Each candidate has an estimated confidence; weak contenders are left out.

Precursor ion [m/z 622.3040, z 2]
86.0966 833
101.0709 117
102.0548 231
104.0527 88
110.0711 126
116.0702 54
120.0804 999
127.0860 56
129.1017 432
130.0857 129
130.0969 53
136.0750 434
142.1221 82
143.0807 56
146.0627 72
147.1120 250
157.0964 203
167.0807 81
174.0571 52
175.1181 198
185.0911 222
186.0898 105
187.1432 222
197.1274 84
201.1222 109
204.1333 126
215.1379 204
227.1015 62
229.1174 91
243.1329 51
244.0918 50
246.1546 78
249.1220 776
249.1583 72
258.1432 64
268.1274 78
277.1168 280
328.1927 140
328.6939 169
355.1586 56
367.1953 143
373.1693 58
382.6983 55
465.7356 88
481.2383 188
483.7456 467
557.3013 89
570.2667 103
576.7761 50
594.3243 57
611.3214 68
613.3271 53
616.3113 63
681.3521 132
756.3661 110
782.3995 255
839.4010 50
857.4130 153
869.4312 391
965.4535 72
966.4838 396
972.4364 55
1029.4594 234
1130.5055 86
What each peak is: 86.10 -> immonium L/I, 136.08 -> immonium Y, 1029.46 -> y9+, 187.14 -> a2+, 215.14 -> b2+, 175.12 -> y1+, 857.41 -> y7+, 756.37 -> y6+, 570.27 -> y4+, 104.05 -> immonium M, 1130.51 -> y10+, 197.13 -> b2-H2O+, 972.44 -> y8+, 839.40 -> y7-H2O+
Putative peptide: LTGDTSVMTYR
ID confidence: high, 99%
Other contenders: none in contention
Formula: C52H86N14O19S; Mass error: +1.6 ppm; Explained intensity: 26%; Protein match: DDB1- and CUL4-associated factor 11 (DCAF11, A0A671VPV0); Residues: 444-454; Residues whose order the peaks leave open: S6-V7, M8-Y10
Looks chimeric with: FEPSTSINYGK/2 at m/z 621.80, with 147.11 -> y1+, 204.13 -> y2+, 277.12 -> b2+, 367.20 -> y3+, 481.24 -> y4+, 594.32 -> y5+, 681.35 -> y6+, 782.40 -> y7+, 869.43 -> y8+, 966.48 -> y9+

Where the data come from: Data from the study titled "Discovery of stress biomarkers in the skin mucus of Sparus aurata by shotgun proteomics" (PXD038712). Sample source (organism): Sparus aurata. Gilthead seabream were exposed to mild and more intense levels of different stressors (overcrowding, repeated net-handling, hypoxia) in triplicate tanks, with four fish per tank sampled. Skin mucus proteomes were profiled by shotgun proteomics to find minimally invasive stress biomarkers and stress-related pathway changes. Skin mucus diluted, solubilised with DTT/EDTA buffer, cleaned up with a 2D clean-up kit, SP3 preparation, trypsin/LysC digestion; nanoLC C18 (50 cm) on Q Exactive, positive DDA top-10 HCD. Sample conditions: material: skin mucus; treatment: repeated net-handling. Protein digestion was performed with trypsin. Acquisition was done on Q Exactive.